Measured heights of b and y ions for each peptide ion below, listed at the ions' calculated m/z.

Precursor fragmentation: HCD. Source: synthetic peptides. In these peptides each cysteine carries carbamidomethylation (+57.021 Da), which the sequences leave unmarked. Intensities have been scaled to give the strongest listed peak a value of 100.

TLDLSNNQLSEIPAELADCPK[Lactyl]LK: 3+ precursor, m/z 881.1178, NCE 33
147.113:83 <y(1)>
215.139:58 <b(2)>
260.197:100 <y(2)>
330.166:46 <b(3)>
443.250:17 <b(4)>
557.366:69 <y(4)>
832.423:13 <y(6)>
886.427:26 <b(8)>

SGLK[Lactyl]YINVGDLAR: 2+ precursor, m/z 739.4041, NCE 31
145.061:8 <b(2)>
175.119:84 <y(1)>
246.156:8 <y(2)>
258.145:100 <b(3)>
359.240:33 <y(3)>
367.708:1 <b(6)^2+>
458.261:45 <b(4)>
474.263:4 <b(8)^2+>
474.267:4 <y(4)>
531.289:53 <y(5)>
610.835:5 <y(10)^2+>
621.324:20 <b(5)>
630.357:34 <y(6)>
667.377:2 <y(11)^2+>
734.408:6 <b(6)>
744.400:98 <y(7)>
848.451:1 <b(7)>
857.484:92 <y(8)>
947.520:4 <b(8)>
1004.541:5 <b(9)>
1020.547:51 <y(9)>

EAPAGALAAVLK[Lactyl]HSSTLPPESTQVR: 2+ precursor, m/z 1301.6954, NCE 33
175.119:11 <y(1)>
201.087:3 <b(2)>
274.187:3 <y(2)>
369.177:25 <b(4)>
402.246:3 <y(3)>
426.198:3 <b(5)>
497.235:10 <b(6)>
590.326:11 <y(5)>
610.320:9 <b(7)>
681.357:7 <b(8)>
752.394:16 <b(9)>
816.421:9 <y(7)>
851.462:10 <b(10)>
876.468:3 <y(15)^2+>
913.474:100 <y(8)>
964.546:7 <b(11)>
1026.558:8 <y(9)>
1127.605:7 <y(10)>
1164.662:7 <b(12)>
1214.638:12 <y(11)>
1214.640:12 <b(24)^2+>
1301.670:24 <y(12)>
1438.729:27 <y(13)>
1475.785:4 <b(15)>
1576.833:3 <b(16)>
1638.845:10 <y(14)>
1689.917:3 <b(17)>
1751.929:8 <y(15)>
1922.034:4 <y(17)>
1993.071:3 <y(18)>

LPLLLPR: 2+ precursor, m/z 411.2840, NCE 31
175.119:7 <y(1)>
211.144:43 <b(2)>
249.674:1 <y(4)^2+>
272.172:7 <y(2)>
306.216:1 <y(5)^2+>
324.228:10 <b(3)>
354.742:100 <y(6)^2+>
385.256:21 <y(3)>
437.312:1 <b(4)>
498.340:66 <y(4)>
550.396:1 <b(5)>
611.424:58 <y(5)>
708.477:26 <y(6)>

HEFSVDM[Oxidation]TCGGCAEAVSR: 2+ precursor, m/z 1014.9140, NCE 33
175.119:23 <y(1)>
262.151:14 <y(2)>
267.109:100 <b(2)>
361.219:9 <y(3)>
414.177:22 <b(3)>
432.257:23 <y(4)>
501.209:18 <b(4)>
561.299:7 <y(5)>
600.278:10 <b(5)>
715.305:19 <b(6)>

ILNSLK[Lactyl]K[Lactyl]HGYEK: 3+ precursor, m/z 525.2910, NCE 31
147.113:100 <y(1)>
227.175:37 <b(2)>
276.155:21 <y(2)>
341.218:1 <b(3)>
371.229:5 <b(6)^2+>
417.211:9 <y(6)^2+>
428.250:1 <b(4)>
439.219:12 <y(3)>
496.240:16 <y(4)>
517.269:19 <y(7)^2+>
573.811:16 <y(8)^2+>
617.327:30 <y(9)^2+>
633.299:13 <y(5)>
674.349:49 <y(10)^2+>
714.380:3 <b(11)^2+>
730.891:19 <y(11)^2+>
1033.531:15 <y(7)>
1146.615:6 <y(8)>
1233.647:8 <y(9)>
1347.690:1 <y(10)>

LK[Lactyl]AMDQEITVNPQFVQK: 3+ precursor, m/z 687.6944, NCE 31
147.113:51 <y(1)>
261.158:2 <y(4)^2+>
275.171:16 <y(2)>
314.207:63 <b(2)>
325.187:9 <y(5)^2+>
373.713:2 <y(6)^2+>
385.245:43 <b(3)>
430.735:7 <y(7)^2+>
444.710:4 <b(7)^2+>
501.252:18 <b(8)^2+>
516.285:6 <b(4)>
521.308:16 <y(4)>
551.776:14 <b(9)^2+>
601.310:7 <b(10)^2+>
631.312:15 <b(5)>
746.420:100 <y(6)>
759.371:39 <b(6)>
860.462:80 <y(7)>
874.438:1 <y(15)^2+>
888.413:41 <b(7)>
959.531:25 <y(8)>
974.496:2 <y(16)^2+>
1001.497:5 <b(8)>
1060.579:38 <y(9)>
1173.663:3 <y(10)>
1201.613:3 <b(10)>